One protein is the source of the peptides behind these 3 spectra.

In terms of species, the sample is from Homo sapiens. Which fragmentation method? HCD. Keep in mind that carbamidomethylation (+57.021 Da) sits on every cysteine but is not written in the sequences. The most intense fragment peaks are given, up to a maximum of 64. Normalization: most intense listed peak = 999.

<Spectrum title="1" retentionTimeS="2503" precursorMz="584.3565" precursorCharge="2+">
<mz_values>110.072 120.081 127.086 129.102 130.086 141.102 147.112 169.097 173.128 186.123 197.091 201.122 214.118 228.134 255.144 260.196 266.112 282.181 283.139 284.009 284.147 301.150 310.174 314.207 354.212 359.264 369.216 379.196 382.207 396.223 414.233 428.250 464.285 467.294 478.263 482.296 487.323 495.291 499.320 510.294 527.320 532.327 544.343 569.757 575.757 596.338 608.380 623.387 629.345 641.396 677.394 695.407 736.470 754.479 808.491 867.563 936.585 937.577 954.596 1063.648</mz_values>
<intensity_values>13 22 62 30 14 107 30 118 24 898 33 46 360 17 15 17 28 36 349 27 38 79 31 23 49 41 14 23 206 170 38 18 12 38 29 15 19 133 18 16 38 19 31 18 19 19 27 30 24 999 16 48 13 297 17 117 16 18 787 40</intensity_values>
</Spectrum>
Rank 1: NVSLLPGQVIK (confidence 99%)
What each peak is: 147.112 [y1], 260.196 [y2], 359.264 [y3], 487.323 [y4], 544.343 [y5], 641.396 [y6], 754.479 [y7], 867.563 [y8], 954.596 [y9], 214.118 [b2], 301.150 [b3], 414.233 [b4], 527.320 [b5], 129.102 [y1-H2O], 130.086 [y1-NH3], 936.585 [y9-H2O], 937.577 [y9-NH3], 197.091 [b2-NH3], 283.139 [b3-H2O], 396.223 [b4-H2O], 510.294 [b5-NH3], 186.123 [a2], 499.320 [a5], 173.128 [int. SL-CO], 201.122 [int. SL], 228.134 [int. QV], 314.207 [int. SLL], 382.207 [int. PGQV], 495.291 [int. PGQVI]

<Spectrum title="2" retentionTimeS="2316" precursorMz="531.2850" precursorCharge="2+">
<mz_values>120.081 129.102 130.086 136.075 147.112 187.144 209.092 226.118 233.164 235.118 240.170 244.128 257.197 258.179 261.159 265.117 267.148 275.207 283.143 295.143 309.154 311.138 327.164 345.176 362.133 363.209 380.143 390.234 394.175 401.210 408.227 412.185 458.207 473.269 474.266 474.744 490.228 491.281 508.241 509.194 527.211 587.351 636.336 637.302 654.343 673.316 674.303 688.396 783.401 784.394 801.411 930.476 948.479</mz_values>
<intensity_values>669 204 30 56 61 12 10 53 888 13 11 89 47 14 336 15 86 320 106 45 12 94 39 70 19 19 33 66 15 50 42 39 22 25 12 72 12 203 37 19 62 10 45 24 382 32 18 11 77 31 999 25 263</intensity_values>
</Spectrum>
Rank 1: LFFYTDKK (confidence 99%)
What each peak is: 147.112 [y1], 275.207 [y2], 390.234 [y3], 491.281 [y4], 654.343 [y5], 801.411 [y6], 401.210 [y6^2], 948.479 [y7], 474.744 [y7^2], 261.159 [b2], 408.227 [b3], 129.102 [y1-H2O], 130.086 [y1-NH3], 257.197 [y2-H2O], 258.179 [y2-NH3], 473.269 [y4-H2O], 636.336 [y5-H2O], 783.401 [y6-H2O], 930.476 [y7-H2O], 233.164 [a2], 244.128 [int. DK], 265.117 [int. YT], 267.148 [int. FF-CO], 283.143 [int. FY-CO], 295.143 [int. FF], 311.138 [int. FY], 327.164 [int. TDK-H2O], 345.176 [int. TDK], 362.133 [int. YTD-H2O], 380.143 [int. YTD], 394.175 [int. FYT-H2O], 412.185 [int. FYT], 458.207 [int. FFY], 508.241 [int. YTDK], 527.211 [int. FYTD], 120.081 [imm. F], 136.075 [imm. Y]

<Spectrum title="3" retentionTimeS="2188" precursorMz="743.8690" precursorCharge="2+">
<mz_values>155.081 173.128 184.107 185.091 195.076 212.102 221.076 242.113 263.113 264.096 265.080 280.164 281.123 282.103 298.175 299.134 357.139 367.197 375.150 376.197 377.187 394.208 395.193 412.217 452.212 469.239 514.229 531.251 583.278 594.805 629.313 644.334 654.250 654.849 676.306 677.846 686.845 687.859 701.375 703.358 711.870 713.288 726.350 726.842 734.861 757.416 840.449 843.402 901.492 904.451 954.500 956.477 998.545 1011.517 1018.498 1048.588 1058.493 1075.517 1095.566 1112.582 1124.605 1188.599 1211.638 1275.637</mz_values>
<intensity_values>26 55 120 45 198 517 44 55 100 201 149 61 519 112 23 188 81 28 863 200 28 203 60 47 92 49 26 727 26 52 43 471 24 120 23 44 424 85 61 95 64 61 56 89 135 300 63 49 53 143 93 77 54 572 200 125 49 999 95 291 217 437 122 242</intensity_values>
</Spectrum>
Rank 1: NPSLGNM[Oxidation]ILRPGSD (confidence 99%)
What each peak is: 221.076 [y2], 375.150 [y4], 531.251 [y5], 644.334 [y6], 757.416 [y7], 904.451 [y8], 1018.498 [y9], 1075.517 [y10], 1188.599 [y11], 594.805 [y11^2], 1275.637 [y12], 686.845 [y13^2], 212.102 [b2], 299.134 [b3], 412.217 [b4], 469.239 [b5], 583.278 [b6], 843.402 [b8], 956.477 [b9], 1112.582 [b10], 357.139 [y4-H2O], 514.229 [y5-NH3], 840.449 [y8-CH4SO], 954.500 [y9-CH4SO], 1011.517 [y10-CH4SO], 1058.493 [y10-NH3], 1124.605 [y11-CH4SO], 1211.638 [y12-CH4SO], 629.313 [y12-H2O^2], 654.849 [y13-CH4SO^2], 677.846 [y13-H2O^2], 195.076 [b2-NH3], 281.123 [b3-H2O], 394.208 [b4-H2O], 395.193 [b4-NH3], 452.212 [b5-NH3], 713.288 [b7-NH3], 1048.588 [b10-CH4SO], 1095.566 [b10-NH3], 184.107 [a2], 711.870 [prec-CH4SO^2], 734.861 [prec-H2O^2], 155.081 [int. PG], 185.091 [int. PS], 242.113 [int. PGS], 280.164 [int. PSL-H2O], 298.175 [int. PSL]

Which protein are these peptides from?
Signal-transducing adaptor protein 1 (STAP1, Q9ULZ2).

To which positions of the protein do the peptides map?
LFFYTDKK (54-61), NVSLLPGQVIK (127-137), NPSLGNMILRPGSD (194-207).

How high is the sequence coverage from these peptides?
Covered: 33 of 295 residues = 11%.